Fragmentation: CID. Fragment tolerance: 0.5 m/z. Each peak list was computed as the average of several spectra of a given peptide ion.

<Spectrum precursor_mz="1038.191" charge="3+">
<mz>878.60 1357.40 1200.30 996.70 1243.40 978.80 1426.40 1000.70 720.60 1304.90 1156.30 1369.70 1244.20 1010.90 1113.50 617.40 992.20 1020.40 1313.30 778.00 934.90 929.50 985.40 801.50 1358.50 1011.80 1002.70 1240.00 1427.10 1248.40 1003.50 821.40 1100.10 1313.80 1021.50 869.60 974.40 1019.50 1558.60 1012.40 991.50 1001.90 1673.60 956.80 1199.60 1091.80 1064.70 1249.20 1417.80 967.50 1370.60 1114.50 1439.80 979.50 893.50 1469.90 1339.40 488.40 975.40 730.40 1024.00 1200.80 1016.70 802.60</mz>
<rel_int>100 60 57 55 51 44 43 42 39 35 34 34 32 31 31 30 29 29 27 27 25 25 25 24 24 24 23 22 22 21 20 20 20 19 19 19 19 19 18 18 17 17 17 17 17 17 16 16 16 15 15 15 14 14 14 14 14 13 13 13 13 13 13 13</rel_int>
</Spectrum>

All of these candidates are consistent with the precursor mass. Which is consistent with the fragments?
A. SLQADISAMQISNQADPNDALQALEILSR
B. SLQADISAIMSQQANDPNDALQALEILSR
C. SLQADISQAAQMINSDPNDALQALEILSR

SLQADISQAAQMINSDPNDALQALEILSR, labeled C.

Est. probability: 0.99
Peak identities:
- 488.40: y4
- 617.40: y5
- 730.40: y6
- 801.50: y7
- 929.50: y8
- 1439.80: y13
- 720.60: y13++
- 778.00: y14++
- 821.40: y15++
- 878.60: y16++
- 934.90: y17++
- 1064.70: y19++
- 1100.10: y20++
- 1199.60: y22++
- 1243.40: y23++
- 1357.40: y25++
- 985.40: b10
- 1558.60: b15
- 1673.60: b16
- 1156.30: b22++
- 1248.40: b24++
- 1313.30: b25++
- 1369.70: b26++
- 1426.40: b27++
- 1469.90: b28++
- 967.50: b10-H2O
- 991.50: b19-H2O++ or y18-H2O++
- 1000.70: y18++ or b19++
- 1113.50: y10 or b11
- 802.60: y7 isotope